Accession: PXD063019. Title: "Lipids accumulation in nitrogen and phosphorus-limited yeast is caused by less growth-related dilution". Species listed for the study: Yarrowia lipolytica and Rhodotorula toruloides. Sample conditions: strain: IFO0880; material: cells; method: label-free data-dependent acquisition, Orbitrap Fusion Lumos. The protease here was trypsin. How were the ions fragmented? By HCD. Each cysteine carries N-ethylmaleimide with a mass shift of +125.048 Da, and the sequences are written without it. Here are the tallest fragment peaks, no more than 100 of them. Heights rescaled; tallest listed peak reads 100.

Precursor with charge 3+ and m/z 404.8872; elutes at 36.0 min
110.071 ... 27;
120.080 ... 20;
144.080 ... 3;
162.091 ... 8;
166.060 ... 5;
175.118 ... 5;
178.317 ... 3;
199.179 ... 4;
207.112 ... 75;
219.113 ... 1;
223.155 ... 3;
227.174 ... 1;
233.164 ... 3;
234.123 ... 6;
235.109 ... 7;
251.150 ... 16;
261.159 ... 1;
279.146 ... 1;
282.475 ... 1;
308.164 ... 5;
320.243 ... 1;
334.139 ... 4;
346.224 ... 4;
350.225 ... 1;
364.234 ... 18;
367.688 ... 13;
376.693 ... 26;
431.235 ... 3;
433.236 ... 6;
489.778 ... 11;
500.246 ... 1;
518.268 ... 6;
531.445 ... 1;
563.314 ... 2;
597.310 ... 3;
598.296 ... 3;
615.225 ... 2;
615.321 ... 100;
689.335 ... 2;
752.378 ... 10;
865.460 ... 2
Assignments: y1 at 175.118, y4 at 431.235, y5 at 518.268, y6 at 615.321, y6++ at 308.164, y7 at 752.378, y7++ at 376.693, y8 at 865.460, y8++ at 433.236, y9++ at 489.778, y10++ at 563.314, b2 at 235.109, y6-H2O at 597.310, y6-NH3 at 598.296, y7-H2O++ at 367.688, a2 at 207.112, int IL-CO at 199.179, int LH-CO at 223.155, int IL at 227.174, int FI-CO at 233.164, int LH at 251.150, int FI at 261.159, int ILH at 364.234, imm. H at 110.071, imm. F at 120.080
Top candidate: SFILHPSNAAR (99%)
Modified residues: none | Elemental formula: C54H85N17O15 | Calculated mass: 1211.6411 Da | Precursor error: -1.1 ppm | Explained intensity: 89% | Bonds covered: 8 of 10 | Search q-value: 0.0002